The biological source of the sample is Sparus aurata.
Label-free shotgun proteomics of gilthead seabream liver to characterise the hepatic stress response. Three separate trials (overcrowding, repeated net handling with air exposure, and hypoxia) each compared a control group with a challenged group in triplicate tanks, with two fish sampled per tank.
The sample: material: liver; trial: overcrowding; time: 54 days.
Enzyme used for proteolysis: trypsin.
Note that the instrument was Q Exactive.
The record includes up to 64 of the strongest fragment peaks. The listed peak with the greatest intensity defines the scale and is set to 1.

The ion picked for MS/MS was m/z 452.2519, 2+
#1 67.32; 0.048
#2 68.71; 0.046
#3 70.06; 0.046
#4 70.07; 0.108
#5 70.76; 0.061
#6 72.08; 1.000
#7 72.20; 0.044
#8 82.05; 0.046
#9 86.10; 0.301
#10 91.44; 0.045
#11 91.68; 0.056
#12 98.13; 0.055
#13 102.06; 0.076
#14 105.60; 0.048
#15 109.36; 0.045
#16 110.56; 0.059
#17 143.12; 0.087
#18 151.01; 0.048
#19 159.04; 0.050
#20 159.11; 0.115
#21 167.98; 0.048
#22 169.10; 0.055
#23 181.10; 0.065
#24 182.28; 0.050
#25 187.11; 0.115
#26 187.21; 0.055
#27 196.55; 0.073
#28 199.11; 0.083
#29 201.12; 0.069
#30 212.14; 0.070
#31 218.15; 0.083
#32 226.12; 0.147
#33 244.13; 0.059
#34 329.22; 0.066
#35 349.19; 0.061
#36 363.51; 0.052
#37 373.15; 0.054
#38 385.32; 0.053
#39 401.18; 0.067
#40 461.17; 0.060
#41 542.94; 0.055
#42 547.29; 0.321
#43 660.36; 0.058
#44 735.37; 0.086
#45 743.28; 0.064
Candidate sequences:
1. VSGIPTMAK: almost certain, 99%
Mods: none | Chemical formula: C39H70N10O12S | Theoretical neutral mass: 902.4895 Da | Precursor error: -0.3 ppm | Intensity explained: 61% | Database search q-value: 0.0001 | Residues the ladder does not order: V1-S2, P5-T6, A8-K9
Fragment assignments: y2 +AK (218.15) | y3 +M (349.19) | y5 +PT (547.29) | b2 +VS (187.11) | b3 +G (244.13) | y2-NH3 (201.12) | b2-H2O (169.10) | b3-H2O (226.12) | a2 (159.11) | int PT-H2O (181.10) | int PT (199.11) | int PTMA (401.18) | imm(P) (70.07) | imm(V) (72.08) | imm(L/I) (86.10)